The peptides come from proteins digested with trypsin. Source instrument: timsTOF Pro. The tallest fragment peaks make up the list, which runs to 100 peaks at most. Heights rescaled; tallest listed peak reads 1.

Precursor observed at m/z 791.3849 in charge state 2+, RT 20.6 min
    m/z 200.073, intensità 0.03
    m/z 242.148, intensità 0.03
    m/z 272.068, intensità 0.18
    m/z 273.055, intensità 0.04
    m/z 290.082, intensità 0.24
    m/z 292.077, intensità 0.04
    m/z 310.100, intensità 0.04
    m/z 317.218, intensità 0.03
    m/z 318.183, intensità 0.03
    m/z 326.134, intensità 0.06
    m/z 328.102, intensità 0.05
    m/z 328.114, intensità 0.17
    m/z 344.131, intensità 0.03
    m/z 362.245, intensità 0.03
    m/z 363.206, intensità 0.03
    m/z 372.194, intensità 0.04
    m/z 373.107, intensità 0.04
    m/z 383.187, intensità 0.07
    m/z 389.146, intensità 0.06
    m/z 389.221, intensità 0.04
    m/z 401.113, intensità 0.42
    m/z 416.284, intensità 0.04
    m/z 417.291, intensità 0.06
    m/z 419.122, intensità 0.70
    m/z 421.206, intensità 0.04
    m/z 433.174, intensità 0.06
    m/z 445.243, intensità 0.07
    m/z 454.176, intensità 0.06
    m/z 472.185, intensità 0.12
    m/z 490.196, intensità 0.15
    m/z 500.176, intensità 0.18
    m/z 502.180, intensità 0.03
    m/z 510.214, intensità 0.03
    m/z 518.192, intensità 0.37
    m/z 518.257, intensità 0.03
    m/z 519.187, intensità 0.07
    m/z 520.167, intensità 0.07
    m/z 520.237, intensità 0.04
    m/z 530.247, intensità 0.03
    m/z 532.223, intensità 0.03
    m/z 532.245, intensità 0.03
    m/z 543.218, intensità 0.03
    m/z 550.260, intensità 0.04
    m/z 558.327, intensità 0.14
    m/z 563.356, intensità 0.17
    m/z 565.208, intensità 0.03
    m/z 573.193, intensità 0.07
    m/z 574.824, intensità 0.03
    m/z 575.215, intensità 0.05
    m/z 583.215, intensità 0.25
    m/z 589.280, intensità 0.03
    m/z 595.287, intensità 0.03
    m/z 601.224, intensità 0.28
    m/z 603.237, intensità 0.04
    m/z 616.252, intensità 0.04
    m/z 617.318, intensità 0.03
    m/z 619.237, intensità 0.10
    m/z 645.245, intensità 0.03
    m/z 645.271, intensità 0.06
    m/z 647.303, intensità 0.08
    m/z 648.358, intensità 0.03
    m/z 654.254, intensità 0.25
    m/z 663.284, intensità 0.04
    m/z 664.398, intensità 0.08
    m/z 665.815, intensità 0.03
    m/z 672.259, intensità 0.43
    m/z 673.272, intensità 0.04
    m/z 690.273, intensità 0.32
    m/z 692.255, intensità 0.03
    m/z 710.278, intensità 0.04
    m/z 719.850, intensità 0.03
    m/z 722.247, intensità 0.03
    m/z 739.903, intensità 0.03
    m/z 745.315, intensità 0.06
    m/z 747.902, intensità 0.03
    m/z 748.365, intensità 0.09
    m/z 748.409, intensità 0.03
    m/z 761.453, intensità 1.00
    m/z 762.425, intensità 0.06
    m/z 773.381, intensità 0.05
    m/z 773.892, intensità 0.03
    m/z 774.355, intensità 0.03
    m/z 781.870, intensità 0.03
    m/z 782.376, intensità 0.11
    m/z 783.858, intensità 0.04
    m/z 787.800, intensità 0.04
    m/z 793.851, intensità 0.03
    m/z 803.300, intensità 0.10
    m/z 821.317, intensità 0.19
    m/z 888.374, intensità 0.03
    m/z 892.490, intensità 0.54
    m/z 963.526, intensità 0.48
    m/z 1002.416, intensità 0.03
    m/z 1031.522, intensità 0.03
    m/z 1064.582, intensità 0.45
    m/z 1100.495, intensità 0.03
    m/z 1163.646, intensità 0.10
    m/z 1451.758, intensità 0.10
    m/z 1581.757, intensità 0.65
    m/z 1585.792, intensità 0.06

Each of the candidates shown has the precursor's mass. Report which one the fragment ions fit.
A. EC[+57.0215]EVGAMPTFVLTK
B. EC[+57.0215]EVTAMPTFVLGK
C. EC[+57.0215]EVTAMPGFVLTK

The answer is EC[+57.0215]EVTAMPTFVLGK, option B. Matched ions (b and y): 6 for A, 15 for B and 12 for C.

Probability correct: 99%
Explained peaks: 272.068 b2-H2O, 290.082 b2, 317.218 y3, 389.146 internal-C[+57.0215]EV, 401.113 b3-H2O, 416.284 y4, 419.122 b3, 445.243 internal-PTFV, 490.196 a4, 500.176 b4-H2O, 518.192 b4, 558.327 internal-PTFVL, 563.356 y5, 601.224 b5-H2O, 619.237 b5, 664.398 y6, 672.259 b6-H2O, 690.273 b6, 761.453 y7, 782.376 precursor-H2O²⁺, 803.300 b7-H2O, 821.317 b7, 892.490 y8, 963.526 y9, 1064.582 y10, 1163.646 y11, 1581.757 precursor